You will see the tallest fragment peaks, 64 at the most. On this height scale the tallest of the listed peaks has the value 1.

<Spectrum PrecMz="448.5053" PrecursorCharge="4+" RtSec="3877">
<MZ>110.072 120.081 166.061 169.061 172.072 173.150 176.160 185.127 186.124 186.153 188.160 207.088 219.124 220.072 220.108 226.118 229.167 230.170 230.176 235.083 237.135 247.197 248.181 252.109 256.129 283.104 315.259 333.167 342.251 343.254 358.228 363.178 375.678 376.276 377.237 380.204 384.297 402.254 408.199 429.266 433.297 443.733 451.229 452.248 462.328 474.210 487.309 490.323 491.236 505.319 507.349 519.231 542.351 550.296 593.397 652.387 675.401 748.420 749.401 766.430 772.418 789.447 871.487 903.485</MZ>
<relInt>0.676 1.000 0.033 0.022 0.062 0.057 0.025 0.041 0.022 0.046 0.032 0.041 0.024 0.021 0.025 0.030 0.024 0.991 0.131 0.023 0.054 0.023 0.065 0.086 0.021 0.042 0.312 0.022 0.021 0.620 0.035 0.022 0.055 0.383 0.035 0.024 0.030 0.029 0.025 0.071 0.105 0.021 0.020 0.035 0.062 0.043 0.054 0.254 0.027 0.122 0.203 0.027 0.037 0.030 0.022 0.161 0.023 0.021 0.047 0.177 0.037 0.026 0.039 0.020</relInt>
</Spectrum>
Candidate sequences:
- (tmt)-IFQGNVHNFEK(tmt) - very high
Modified residues: a TMT 6/10/11-plex tag on the N-terminus and a TMT 6/10/11-plex tag on K11
Chemical formula: C77[13C]8H129N19[15N]2O21
Bond coverage: 9 of 10
Taxon: Homo sapiens
Residues whose order the peaks leave open: Q3-G4
Fragment ions: {"imm H": 110.072, "imm F": 120.081, "int GN": 172.072, "intact tag": 230.170, "int VH": 237.135, "int HN": 252.109, "a1": 315.259, "b1": 343.254, "y1": 376.276, "int GNVH": 408.199, "y5-NH3 2+": 443.733, "y5 2+": 452.248, "a2": 462.328, "y2-H2O": 487.309, "b2": 490.323, "y2": 505.319, "y3": 652.387, "b4": 675.401, "y4-H2O": 748.420, "y4-NH3": 749.401, "y4": 766.430, "b5-NH3": 772.418, "b5": 789.447, "b6-NH3": 871.487, "y5": 903.485}

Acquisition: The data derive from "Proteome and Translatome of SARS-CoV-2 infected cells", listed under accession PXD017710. Source species: Homo sapiens. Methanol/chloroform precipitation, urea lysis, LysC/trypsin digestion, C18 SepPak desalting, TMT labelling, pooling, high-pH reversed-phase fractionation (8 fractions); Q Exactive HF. Experimental condition: run type: fraction series; material: cells; fraction: 6. Cleavage enzyme: trypsin. Run on Q Exactive HF, fragmented with HCD.